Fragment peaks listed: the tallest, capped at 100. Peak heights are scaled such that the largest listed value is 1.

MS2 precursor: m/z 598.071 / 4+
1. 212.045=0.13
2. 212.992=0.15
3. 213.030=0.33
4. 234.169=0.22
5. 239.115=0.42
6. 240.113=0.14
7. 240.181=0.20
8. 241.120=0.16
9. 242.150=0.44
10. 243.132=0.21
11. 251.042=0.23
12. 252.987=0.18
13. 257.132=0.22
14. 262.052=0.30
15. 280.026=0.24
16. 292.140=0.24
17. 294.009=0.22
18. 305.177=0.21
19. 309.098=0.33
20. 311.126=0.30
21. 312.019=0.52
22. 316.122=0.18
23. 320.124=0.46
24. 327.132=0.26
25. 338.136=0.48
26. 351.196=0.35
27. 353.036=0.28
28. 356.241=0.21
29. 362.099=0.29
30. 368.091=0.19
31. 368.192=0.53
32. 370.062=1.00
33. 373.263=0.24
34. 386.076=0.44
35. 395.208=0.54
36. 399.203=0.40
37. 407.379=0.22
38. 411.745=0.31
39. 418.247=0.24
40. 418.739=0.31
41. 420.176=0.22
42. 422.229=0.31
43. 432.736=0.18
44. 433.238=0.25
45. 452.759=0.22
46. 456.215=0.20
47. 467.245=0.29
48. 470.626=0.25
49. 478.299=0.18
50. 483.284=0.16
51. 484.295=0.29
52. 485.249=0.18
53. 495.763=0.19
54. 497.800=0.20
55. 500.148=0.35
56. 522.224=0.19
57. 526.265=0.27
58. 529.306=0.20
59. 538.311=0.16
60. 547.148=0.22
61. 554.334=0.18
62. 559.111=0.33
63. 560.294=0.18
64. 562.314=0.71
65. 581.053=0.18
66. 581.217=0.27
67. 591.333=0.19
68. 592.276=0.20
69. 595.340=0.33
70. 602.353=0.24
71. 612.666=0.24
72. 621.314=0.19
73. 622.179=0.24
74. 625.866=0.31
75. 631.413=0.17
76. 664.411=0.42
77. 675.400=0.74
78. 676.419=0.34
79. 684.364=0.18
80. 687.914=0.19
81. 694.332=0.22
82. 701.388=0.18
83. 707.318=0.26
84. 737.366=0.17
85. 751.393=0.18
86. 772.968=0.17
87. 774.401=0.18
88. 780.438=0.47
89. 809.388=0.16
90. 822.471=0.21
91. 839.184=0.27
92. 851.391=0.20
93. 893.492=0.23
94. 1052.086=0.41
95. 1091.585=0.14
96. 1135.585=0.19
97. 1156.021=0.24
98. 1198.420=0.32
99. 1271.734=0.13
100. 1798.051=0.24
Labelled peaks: 242.150 b2, 411.745 y7 2+, 483.284 b4, 495.763 y9-NH3 2+, 562.314 y5, 675.400 y6, 684.364 b6-NH3, 701.388 b6, 822.471 y7, 1091.585 b9
Proposed sequence: LQLQFAYNLYQQGFLSSLQK (90%)
Modifications: none | Molecular formula: C112H169N27O31 | Calculated monoisotopic mass: 2388.2478 Da | Taxon: Saccharomyces cerevisiae | Precursor neutral mass: 2388.255 Da | Residues the ladder does not order: L1-Q2, L3-Q4, F5-A6, Y7-L9, Y10-G13, S16-K20

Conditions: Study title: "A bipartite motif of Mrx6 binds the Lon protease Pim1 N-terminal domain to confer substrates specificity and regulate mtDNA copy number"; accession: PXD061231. This one is from Saccharomyces cerevisiae. Recorded for this sample: material: mitochondria. Proteolytic enzyme: trypsin. Spectrometer: impact II. The peak lists were processed by MaxQuant, which moves fragments of known charge to their 1+ m/z.